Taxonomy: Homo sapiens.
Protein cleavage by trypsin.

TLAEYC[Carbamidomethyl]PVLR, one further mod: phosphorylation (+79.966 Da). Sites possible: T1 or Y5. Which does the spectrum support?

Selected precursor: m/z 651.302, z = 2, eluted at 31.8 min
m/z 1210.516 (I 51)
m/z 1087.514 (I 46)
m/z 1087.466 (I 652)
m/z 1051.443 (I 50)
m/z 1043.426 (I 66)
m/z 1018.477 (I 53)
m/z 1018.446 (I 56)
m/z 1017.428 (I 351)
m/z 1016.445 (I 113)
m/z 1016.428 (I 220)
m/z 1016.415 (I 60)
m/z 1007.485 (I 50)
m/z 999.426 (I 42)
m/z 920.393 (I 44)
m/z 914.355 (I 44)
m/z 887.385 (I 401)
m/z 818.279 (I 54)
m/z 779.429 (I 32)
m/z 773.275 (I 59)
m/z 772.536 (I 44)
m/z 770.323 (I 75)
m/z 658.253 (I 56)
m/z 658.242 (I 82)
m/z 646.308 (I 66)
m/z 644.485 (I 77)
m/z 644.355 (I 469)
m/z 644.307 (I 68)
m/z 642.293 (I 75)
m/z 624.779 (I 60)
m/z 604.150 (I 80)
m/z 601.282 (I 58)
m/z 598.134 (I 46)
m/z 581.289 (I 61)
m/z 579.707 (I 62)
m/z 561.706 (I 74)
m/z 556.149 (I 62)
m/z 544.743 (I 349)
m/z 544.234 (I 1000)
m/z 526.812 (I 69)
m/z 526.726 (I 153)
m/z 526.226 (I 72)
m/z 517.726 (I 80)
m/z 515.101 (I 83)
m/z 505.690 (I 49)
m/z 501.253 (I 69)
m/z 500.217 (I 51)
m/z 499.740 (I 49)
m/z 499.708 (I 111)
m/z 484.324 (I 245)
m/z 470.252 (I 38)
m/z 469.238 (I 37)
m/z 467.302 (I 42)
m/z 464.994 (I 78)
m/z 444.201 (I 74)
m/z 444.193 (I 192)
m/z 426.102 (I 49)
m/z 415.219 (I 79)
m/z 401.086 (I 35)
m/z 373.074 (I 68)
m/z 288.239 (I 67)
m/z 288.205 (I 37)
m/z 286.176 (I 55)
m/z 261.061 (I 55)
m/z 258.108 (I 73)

There is a fit between y8++ at 544.234, y6+ at 887.385 and y8+ at 1087.466 and Y5, and none between y8++ at 544.234, y6+ at 887.385 and y8+ at 1087.466 and T1. The modification lies on Y5, hence TLAEY[Phospho]C[Carbamidomethyl]PVLR.

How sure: firm, 99%
Explained peaks: 288.205 = y2+, 484.324 = y4+, 644.355 = y5+, 887.385 = y6+, 444.193 = y6++, 1016.428 = y7+, 1087.466 = y8+, 544.234 = y8++, 286.176 = b3+, 415.219 = b4+, 658.253 = b5+, 818.279 = b6+, 467.302 = y4-NH3+, 499.708 = y7-H2O++, 642.293 = precursor-H2O++, 604.150 = internal-AEY[Phospho]C[Carbamidomethyl]